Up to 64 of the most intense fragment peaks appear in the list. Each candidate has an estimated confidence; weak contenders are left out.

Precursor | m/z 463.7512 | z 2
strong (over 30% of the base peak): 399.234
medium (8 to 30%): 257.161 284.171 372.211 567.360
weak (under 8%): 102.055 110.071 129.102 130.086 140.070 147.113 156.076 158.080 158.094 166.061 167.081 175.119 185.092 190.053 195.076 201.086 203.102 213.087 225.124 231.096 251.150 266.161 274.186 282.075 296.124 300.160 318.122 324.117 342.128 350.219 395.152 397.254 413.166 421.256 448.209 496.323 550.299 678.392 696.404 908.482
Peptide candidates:
* ETEAVIHK [very likely, 85%]
* ETEAVLHK [long shot, 10%]
I/L variants: identical fragment masses.
PTMs: none
Monoisotopic mass: 925.4869 Da
Precursor mass error: +1.0 ppm
Share of listed intensity explained: 37%
Order not shown by the fragments: E1-T2
Ions assigned (first sequence): y1 (147.113), y2 (284.171), y3 (397.254), y4 (496.323), y5 (567.360), y6 (696.404), b2 (231.096), y1-H2O (129.102), y1-NH3 (130.086), y2-H2O (266.161), y6-H2O (678.392), b2-H2O (213.087), b3-H2O (342.128), b4-H2O (413.166), a1 (102.055), a2 (203.102), internal-EA (201.086), internal-IH (251.150), internal-VIH (350.219), internal-AVIH (421.256), Imm-H (110.071)

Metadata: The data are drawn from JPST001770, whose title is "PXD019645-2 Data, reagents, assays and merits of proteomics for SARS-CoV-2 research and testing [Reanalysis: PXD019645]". Protease used: trypsin. The instrument in this experiment was Orbitrap Fusion Lumos.